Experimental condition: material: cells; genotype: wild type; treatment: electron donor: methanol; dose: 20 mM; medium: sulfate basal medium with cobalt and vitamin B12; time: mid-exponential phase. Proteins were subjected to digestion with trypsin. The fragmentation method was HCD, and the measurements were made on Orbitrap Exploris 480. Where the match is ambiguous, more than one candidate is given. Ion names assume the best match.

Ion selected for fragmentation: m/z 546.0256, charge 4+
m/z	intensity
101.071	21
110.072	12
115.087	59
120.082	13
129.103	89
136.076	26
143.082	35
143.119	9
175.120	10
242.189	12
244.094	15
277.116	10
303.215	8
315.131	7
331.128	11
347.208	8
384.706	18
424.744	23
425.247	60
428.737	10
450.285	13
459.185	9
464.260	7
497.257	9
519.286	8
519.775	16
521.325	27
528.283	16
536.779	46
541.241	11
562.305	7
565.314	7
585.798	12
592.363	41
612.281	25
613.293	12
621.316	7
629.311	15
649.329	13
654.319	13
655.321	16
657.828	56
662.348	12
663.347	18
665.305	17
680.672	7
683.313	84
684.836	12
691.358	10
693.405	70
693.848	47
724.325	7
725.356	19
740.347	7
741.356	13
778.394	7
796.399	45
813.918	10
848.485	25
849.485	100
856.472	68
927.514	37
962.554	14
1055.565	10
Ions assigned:
* 303.215 = y2+
* 450.285 = y3+
* 521.325 = y4+
* 592.363 = y5+
* 693.405 = y6+
* 347.208 = y6++
* 856.472 = y7+
* 428.737 = y7++
* 927.514 = y8+
* 464.260 = y8++
* 1055.565 = y9+
* 528.283 = y9++
* 585.798 = y10++
* 629.311 = y11++
* 657.828 = y12++
* 813.918 = y16++
* 143.082 = b2+
* 612.281 = b7+
* 683.313 = b8+
* 796.399 = b9+
* 129.103 = y1-H2O+
* 519.286 = y9-H2O++
* 519.775 = y9-NH3++
* 684.836 = y13-NH3++
* 665.305 = b8-H2O+
* 778.394 = b9-H2O+
* 115.087 = a2+
* 655.321 = a8+
* 244.094 = DQ internal
* 315.131 = DQA internal
* 331.128 = SDQ internal
* 101.071 = imm. Q
* 110.072 = imm. H
* 120.082 = imm. F
* 136.076 = imm. Y
Assignment: AASSHTGAIAGSDQAYTAAFRK 0.99
Modified residues: none; Precursor error: +5.6 ppm; Bonds covered: 16 of 21; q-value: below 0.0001; Precursor neutral mass: 2180.073 Da; Order taken from the database: S3-T6, R21-K22